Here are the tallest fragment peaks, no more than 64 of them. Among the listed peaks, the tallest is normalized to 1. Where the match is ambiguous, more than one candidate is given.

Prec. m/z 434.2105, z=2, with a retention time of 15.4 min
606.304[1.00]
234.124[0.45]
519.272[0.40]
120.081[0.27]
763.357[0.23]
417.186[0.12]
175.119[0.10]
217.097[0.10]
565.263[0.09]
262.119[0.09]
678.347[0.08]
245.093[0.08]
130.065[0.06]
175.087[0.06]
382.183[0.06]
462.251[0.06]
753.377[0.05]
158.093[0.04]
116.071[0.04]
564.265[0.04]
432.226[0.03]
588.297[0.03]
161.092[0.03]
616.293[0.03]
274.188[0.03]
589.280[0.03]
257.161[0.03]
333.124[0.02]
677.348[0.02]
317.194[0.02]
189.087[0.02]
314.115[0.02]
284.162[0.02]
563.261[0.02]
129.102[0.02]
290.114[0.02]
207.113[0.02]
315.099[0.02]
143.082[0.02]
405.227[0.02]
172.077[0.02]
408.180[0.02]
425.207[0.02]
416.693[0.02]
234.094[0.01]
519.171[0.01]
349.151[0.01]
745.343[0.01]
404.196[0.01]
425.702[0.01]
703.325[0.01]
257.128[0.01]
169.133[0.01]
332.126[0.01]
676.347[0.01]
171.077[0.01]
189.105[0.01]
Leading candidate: NFSGGMVR [99%]
Modifications: none
Calculated mass: 866.4069 Da
Error: -0.5 ppm
Explained intensity: 67%
Backbone bonds with an ion: 7 of 7
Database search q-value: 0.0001
From protein: ABC transporter ATP binding protein family member (MMP0167, Q6M0V1)
Location: 134-141
Neutral mass: 866.406 Da
Residues the ladder does not order: none
Labelled peaks:
606.304[1.00] (y6+)
234.124[0.45] (a2+)
519.272[0.40] (y5+)
120.081[0.27] (imm F)
763.357[0.23] (?)
417.186[0.12] (?)
175.119[0.10] (y1+)
217.097[0.10] (?)
565.263[0.09] (?)
262.119[0.09] (b2+)
678.347[0.08] (?)
245.093[0.08] (b2-NH3+)
130.065[0.06] (?)
175.087[0.06] (?)
382.183[0.06] (?)
462.251[0.06] (y4+)
753.377[0.05] (y7+)
158.093[0.04] (y1-NH3+)
116.071[0.04] (?)
564.265[0.04] (?)
432.226[0.03] (?)
588.297[0.03] (y6-H2O+)
161.092[0.03] (?)
616.293[0.03] (?)
274.188[0.03] (y2+)
589.280[0.03] (y6-NH3+)
257.161[0.03] (y2-NH3+)
333.124[0.02] (int(SGGM))
677.348[0.02] (?)
317.194[0.02] (?)
189.087[0.02] (?)
314.115[0.02] (?)
284.162[0.02] (?)
563.261[0.02] (?)
129.102[0.02] (?)
290.114[0.02] (?)
207.113[0.02] (?)
315.099[0.02] (?)
143.082[0.02] (?)
405.227[0.02] (y3+)
172.077[0.02] (?)
408.180[0.02] (?)
425.207[0.02] (precursor-H2O++)
416.693[0.02] (?)
234.094[0.01] (?)
519.171[0.01] (?)
349.151[0.01] (b3+)
745.343[0.01] (?)
404.196[0.01] (?)
425.702[0.01] (precursor-NH3++)
703.325[0.01] (?)
257.128[0.01] (?)
169.133[0.01] (?)
332.126[0.01] (b3-NH3+)
676.347[0.01] (?)
171.077[0.01] (?)
189.105[0.01] (?)

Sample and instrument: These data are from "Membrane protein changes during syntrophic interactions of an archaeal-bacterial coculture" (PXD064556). The study covers Nitratidesulfovibrio vulgaris str. Hildenborough and Methanococcus maripaludis S2. Sample conditions: treatment: monoculture; material: whole cells; medium: CCMA medium, anaerobic, 37 °C; time: stationary phase. Proteins were proteolysed with trypsin. Mass spectrometer Orbitrap Exploris 480, fragmentation HCD.